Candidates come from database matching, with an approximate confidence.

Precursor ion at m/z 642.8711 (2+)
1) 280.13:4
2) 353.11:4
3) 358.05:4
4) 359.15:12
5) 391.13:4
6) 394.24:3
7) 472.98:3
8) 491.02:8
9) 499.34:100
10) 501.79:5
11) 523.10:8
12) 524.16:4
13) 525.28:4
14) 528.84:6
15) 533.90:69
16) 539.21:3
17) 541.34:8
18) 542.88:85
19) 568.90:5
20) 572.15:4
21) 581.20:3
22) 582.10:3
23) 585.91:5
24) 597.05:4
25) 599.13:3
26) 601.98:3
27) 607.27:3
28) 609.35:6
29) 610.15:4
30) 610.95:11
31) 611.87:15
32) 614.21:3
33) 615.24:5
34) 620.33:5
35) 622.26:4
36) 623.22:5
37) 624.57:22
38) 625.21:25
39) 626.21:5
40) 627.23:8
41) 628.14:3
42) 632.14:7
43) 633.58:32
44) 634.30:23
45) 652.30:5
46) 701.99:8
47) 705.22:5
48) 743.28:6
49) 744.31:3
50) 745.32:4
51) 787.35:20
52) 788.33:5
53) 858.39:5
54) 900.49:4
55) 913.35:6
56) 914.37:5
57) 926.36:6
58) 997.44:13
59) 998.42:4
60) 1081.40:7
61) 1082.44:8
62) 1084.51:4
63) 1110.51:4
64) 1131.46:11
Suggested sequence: LSSPIM(ox)PAIAIR 99%
Chemical formula: C57H101N15O16S
Calculated mass: 1283.7271 Da
Precursor error: +0.4 ppm
Bonds covered: 6 of 11
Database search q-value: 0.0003
Source protein: Serine acetyltransferase (cysE, P0A9D6)
Residues: 53-64
Taxon: Escherichia coli
Measured neutral mass: 1283.728 Da
Marked peaks: y3 359.15, y9(2+) 499.34, y5-H2O 525.28, y10-H2O(2+) 533.90, y10(2+) 542.88, y6-H2O 622.26, b6-H2O 627.23, b6-H2O+i 628.14, precursor-H2O(2+) 633.58, y7 787.35, y7+i 788.33, y8 900.49, b9 926.36, y9 or b10 997.44, a11 1082.44, y10 1084.51, b11 1110.51

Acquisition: Sample from Escherichia coli. The sample: method: C18 nanoLC, Orbitrap Fusion Lumos, positive mode, DDA CID. The protease here was trypsin. MS2 fragmentation method: CID. The fragment scans are low resolution (about ±0.5 m/z).